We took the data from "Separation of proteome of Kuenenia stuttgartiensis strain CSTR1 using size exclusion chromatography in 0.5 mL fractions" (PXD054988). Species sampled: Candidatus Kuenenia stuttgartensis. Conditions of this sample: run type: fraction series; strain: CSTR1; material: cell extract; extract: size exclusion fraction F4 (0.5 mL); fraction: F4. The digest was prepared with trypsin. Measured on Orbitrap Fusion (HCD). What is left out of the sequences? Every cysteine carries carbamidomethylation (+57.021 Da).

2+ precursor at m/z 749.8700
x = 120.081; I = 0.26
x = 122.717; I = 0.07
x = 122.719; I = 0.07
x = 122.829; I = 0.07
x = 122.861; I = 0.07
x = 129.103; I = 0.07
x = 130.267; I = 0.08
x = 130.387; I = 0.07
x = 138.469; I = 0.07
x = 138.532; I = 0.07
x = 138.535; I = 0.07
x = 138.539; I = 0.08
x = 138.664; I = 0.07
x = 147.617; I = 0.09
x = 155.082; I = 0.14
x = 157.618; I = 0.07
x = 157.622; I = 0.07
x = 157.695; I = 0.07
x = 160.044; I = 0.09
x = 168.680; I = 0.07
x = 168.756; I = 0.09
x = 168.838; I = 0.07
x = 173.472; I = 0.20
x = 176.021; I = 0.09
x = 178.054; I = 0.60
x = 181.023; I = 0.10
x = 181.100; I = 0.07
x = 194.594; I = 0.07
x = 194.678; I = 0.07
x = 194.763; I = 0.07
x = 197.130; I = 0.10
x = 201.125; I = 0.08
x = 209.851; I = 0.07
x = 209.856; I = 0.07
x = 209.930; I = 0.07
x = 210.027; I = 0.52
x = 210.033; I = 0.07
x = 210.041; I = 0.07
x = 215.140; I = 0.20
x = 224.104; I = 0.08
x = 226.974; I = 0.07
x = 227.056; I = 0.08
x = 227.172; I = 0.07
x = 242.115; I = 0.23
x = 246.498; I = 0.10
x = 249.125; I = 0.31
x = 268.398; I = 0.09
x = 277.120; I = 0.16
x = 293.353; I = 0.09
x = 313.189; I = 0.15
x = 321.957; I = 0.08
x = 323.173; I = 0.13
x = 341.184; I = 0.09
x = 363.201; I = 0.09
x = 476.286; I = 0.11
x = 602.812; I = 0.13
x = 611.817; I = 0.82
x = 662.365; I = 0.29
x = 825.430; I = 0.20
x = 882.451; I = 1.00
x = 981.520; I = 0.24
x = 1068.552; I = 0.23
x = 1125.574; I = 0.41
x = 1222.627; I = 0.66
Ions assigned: immonium F 120.08, internal-PG 155.08, internal-IT-H2O 197.13, internal-IT 215.14, internal-PGS-H2O 224.10, internal-PGS 242.12, a2 249.13, b2 277.12, internal-PGSV 341.18, y3 363.20, y4 476.29, y11-H2O²⁺ 602.81, y11²⁺ 611.82, y5 662.37, y6 825.43, y7 882.45, y8 981.52, y9 1068.55, y10 1125.57, y11 1222.63
Top hit: FEPGSVGYWITSR, 0.99
Elemental formula: C70H99N17O20; Matched intensity: 56%; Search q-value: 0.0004; Source protein: Protein translocase subunit SecY (secY, Q1Q157); Residues: 306-318; Measured neutral mass: 1497.725 Da; Residues the ladder does not order: F1-E2, T11-R13